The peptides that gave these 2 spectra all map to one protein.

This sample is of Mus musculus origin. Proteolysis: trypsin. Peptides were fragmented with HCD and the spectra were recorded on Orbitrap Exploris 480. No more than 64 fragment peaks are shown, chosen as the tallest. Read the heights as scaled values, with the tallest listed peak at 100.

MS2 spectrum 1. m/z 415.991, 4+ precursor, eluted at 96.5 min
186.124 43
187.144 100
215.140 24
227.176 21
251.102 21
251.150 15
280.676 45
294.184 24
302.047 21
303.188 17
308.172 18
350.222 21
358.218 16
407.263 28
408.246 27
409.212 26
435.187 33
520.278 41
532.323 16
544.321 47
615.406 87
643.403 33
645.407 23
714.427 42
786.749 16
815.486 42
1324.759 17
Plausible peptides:
#1 LKDYLNVTAVHLFK: 0.99
Ion assignments: 294.18 -> y2, 407.26 -> y3, 544.32 -> y4, 643.40 -> y5, 215.14 -> y5+++, 714.43 -> y6, 815.49 -> y7, 408.25 -> y7++, 520.28 -> b4, 308.17 -> int(AVH), 350.22 -> int(VHL)

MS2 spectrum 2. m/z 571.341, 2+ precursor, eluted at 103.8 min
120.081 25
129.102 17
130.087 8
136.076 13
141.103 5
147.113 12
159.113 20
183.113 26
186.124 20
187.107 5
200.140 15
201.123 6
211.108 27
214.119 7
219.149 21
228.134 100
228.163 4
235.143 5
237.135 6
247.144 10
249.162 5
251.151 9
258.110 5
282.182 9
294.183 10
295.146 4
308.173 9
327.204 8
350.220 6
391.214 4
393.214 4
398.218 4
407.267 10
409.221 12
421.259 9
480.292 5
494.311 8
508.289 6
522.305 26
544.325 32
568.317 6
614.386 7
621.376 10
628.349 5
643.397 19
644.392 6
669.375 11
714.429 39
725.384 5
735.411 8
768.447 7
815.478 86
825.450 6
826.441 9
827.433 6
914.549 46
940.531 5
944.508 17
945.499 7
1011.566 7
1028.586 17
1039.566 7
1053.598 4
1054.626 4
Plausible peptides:
#1 LNVTAVHLFK: 0.99
Ion assignments: 147.11 -> y1, 294.18 -> y2, 407.27 -> y3, 544.33 -> y4, 643.40 -> y5, 714.43 -> y6, 815.48 -> y7, 914.55 -> y8, 1028.59 -> y9, 228.13 -> b2, 327.20 -> b3, 735.41 -> b7, 129.10 -> y1-H2O, 130.09 -> y1-NH3, 1011.57 -> y9-NH3, 211.11 -> b2-NH3, 200.14 -> a2, 183.11 -> int(VT-H2O), 186.12 -> int(NV-CO), 201.12 -> int(VT), 214.12 -> int(NV), 237.14 -> int(VH), 251.15 -> int(HL), 308.17 -> int(AVH), 350.22 -> int(VHL), 398.22 -> int(HLF), 409.22 -> int(TAVH), 421.26 -> int(AVHL), 120.08 -> imm(F)

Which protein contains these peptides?
Coagulation factor XIII A chain (F13a1, Q8BH61).

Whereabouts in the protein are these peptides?
LKDYLNVTAVHLFK (42-55), LNVTAVHLFK (46-55).

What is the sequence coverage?
Of 732 residues, they cover 14 (2%).